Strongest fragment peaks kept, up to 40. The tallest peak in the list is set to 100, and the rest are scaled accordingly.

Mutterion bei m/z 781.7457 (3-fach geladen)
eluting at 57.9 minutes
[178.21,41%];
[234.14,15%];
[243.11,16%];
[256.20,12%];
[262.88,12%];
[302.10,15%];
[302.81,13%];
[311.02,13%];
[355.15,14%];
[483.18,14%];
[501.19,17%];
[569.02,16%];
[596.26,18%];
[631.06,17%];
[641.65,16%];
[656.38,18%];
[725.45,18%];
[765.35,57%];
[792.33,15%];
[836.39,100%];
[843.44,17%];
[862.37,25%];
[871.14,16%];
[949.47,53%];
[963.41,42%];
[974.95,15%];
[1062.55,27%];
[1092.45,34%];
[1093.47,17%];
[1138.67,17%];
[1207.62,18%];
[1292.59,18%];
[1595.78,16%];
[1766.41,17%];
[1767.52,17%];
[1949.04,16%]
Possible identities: {"VGDKLVLISVGGIETADDAWER": "60%"}
Observed mass: 2342.215 Da
Annotated peaks: 963.41: y8+, 1092.45: y9+, 862.37: y7+, 725.45: b7+, 1138.67: b12+
Probably mixed in: AGAADDLIAGFEDAAR (2+), giving 501.19: b6+, 765.35: y7+, 836.39: y8+, 949.47: y9+, 1062.55: y10+

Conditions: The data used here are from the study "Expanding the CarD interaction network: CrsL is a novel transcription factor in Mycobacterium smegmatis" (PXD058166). Sample source (organism): Mycolicibacterium smegmatis. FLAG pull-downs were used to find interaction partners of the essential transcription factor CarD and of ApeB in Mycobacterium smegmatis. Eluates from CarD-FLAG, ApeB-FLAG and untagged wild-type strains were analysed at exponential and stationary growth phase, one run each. Peptides were produced with trypsin as the protease. The instrument was Orbitrap Fusion Lumos, and the fragmentation method was HCD.